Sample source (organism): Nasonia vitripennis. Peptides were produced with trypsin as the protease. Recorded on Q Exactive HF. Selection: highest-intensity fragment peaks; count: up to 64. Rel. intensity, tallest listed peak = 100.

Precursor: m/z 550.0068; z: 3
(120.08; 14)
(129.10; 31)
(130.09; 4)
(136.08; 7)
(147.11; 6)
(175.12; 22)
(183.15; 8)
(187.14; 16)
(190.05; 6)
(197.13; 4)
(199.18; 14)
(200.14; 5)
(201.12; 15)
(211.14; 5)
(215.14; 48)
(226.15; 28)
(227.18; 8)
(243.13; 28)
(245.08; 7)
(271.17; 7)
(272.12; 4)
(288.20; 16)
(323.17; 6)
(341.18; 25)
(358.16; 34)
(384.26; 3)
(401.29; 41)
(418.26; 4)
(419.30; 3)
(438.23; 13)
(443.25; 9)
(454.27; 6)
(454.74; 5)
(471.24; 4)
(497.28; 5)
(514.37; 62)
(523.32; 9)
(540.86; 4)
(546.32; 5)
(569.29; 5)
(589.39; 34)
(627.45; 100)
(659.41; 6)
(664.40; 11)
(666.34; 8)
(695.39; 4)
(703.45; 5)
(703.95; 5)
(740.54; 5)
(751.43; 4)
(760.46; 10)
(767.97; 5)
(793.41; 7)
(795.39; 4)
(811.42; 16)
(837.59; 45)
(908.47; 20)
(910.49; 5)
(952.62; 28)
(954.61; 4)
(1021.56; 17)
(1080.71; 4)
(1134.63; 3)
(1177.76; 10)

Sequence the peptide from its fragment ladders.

With a charge of 3+, the precursor at m/z 550.0068 amounts to 1646.999 Da as a neutral molecule.

y series, C-terminal end first, starting from the mass of water plus a proton (19.018):
y1 175.12: +156.10 = R
y2 288.20: +113.08 = L/I
y3 401.29: +113.09 = L/I
y4 514.37: +113.08 = L/I
y5 627.45: +113.08 = L/I
y6 740.54: +113.09 = L/I
y7 837.59: +97.05 = P
y8 952.62: +115.03 = D
y9 1080.71: +128.09 = K
y10 1177.76: +97.05 = P
Remainder from the last y ion to MH+: 470.25 = an open gap

For the b series, read from the N-terminus and start from a proton (1.007):
b2 243.13: +242.12 = a gap that fits E + L/I, or K + N (order open)
b3 358.16: +115.03 = D
b4 471.24: +113.08 = L/I
b? 811.42: +340.18 = an open gap
b? 908.47: +97.05 = P
b? 1021.56: +113.09 = L/I
b? 1134.63: +113.07 = L/I

These singly charged ions give only part of the sequence: (242.12 Da)DLPKDPLLLLLR. Read L as L or I.

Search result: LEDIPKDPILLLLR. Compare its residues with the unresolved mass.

The gap of 242.12 is LE, calculated 242.127.
The whole peptide comes to 1646.997 Da, against 1646.999 measured.

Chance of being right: 0.99
Peak labels:
175.12	y1
288.20	y2
401.29	y3
514.37	y4
627.45	y5
740.54	y6
837.59	y7
419.30	y7^2
952.62	y8
1080.71	y9
540.86	y9^2
1177.76	y10
589.39	y10^2
767.97	y13^2
243.13	b2
358.16	b3
471.24	b4
811.42	b7
908.47	b8
454.74	b8^2
1021.56	b9
1134.63	b10
271.17	y2-NH3
384.26	y3-NH3
793.41	b7-H2O
215.14	a2
443.25	a4
183.15	internal IP-CO
199.18	internal IL-CO
211.14	internal IP
226.15	internal PK
227.18	internal IL
245.08	internal ED
341.18	internal PKD
438.23	internal PKDP
454.27	internal DIPK
664.40	internal PKDPIL